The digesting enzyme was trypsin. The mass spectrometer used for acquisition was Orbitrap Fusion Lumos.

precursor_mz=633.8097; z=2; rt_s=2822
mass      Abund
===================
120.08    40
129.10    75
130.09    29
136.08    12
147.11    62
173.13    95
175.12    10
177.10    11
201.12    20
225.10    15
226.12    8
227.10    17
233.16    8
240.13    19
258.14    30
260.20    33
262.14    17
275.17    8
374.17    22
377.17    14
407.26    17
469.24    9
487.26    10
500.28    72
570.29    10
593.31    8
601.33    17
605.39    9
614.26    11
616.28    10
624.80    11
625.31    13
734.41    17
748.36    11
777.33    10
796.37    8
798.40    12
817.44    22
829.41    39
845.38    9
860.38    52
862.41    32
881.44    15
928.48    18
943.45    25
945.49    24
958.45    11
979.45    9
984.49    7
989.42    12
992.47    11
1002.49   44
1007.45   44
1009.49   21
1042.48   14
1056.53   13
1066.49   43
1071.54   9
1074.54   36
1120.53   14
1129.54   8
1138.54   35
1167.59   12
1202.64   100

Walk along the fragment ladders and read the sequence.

A neutral mass of 1265.605 Da follows from the precursor at m/z 633.8097 with charge 2+.

From a start of water plus a proton (19.018), the y ions read from the C-terminal end:
y1 147.11: +128.09 = K
y2 275.17: +128.06 = Q
y4 500.28: +225.11 = a gap that could be P + Q
y5 601.33: +101.05 = T
y6 748.36: +147.03 = M(+15.99)
y7 862.41: +114.05 = N
y9 1066.49: +204.08 = a gap that could be F + G
Subtracting the last y ion from MH+: 200.12 = a gap that could be L/I + S, or T + V

b ions, from the N-terminus, starting at a proton (1.007):
b2 201.12: +200.11 = a gap that could be L/I + S, or T + V
b3 258.14: +57.02 = G

From b 258.14, y 862.41 and the neutral mass: 147.07 = F

From these steps alone: (200.11 Da)GFNM[+15.9949]T(225.11 Da)QK.

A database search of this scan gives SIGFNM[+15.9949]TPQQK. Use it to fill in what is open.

The gap of 200.11 is SI, calculated 200.116.
The gap of 225.11 is PQ, calculated 225.111.
Calculated mass 1265.607 Da; observed 1265.605 Da.

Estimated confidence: very high, 99%
Annotation: {"147.11": "y1", "275.17": "y2", "500.28": "y4", "601.33": "y5", "748.36": "y6", "862.41": "y7", "1066.49": "y9", "201.12": "b2", "258.14": "b3", "129.10": "y1-H2O", "130.09": "y1-NH3", "845.38": "y7-NH3", "1002.49": "y9-CH4SO", "240.13": "b3-H2O", "173.13": "a2", "120.08": "imm(F)"}
Probable second peptide in the scan: KEQM[+15.9949]TPEFLK [z=2] - y2 260.20, y3 407.26, y6 734.41, b7 860.38, y7 881.44, b8 1007.45, b9 1120.53